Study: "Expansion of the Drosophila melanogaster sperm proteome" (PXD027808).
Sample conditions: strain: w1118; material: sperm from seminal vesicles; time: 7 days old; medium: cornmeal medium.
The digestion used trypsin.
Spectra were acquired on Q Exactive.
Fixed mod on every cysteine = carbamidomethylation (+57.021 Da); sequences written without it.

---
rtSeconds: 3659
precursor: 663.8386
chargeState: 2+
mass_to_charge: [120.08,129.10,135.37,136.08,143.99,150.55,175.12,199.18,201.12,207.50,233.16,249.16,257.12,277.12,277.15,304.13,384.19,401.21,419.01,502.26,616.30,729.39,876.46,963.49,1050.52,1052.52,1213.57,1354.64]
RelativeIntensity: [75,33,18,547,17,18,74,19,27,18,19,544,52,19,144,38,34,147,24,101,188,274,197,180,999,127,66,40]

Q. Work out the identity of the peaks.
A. imm(F) = 120.08; imm(Y) = 136.08; y1 = 175.12; a2 = 249.16; b2 = 277.15; y3-NH3 = 384.19; y3 = 401.21; y4 = 502.26; y5 = 616.30; y6 = 729.39; y7 = 876.46; y8 = 963.49; y9 = 1050.52; y10 = 1213.57

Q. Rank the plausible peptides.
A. LYSSFLNTPER, almost certain, 99%